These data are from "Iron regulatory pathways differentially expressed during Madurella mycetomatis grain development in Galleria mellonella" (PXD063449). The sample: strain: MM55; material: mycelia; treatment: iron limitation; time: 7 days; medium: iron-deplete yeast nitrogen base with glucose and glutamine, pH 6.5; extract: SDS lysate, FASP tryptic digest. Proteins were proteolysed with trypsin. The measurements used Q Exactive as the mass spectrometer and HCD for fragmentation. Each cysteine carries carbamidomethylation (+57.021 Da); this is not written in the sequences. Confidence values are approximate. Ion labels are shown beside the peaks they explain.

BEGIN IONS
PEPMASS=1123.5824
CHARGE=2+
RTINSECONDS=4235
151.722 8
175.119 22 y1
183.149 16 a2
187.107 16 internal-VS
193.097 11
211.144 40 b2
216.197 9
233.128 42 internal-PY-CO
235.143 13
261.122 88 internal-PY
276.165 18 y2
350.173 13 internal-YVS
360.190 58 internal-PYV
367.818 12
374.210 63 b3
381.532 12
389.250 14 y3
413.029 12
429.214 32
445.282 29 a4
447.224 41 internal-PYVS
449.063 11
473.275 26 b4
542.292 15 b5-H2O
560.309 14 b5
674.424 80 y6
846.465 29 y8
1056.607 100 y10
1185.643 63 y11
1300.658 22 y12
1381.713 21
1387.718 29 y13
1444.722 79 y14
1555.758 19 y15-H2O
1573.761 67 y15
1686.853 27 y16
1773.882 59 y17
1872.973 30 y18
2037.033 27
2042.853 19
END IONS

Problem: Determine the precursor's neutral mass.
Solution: Subtract 1.00728 from the m/z and multiply the result by 2: 2245.150 Da.

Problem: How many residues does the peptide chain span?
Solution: Length: 21 residues.

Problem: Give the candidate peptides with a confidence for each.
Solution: {"IPYVSIEGSDEPIGDTALITR": "99%"}

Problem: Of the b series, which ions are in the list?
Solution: b2, b3, b4 and b5.

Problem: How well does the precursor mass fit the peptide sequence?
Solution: By calculation the m/z is 1123.5812, which means an error of +1.1 ppm.

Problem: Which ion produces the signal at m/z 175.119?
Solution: The peak at m/z 175.119 is y1: the last residue (R), charge 1+.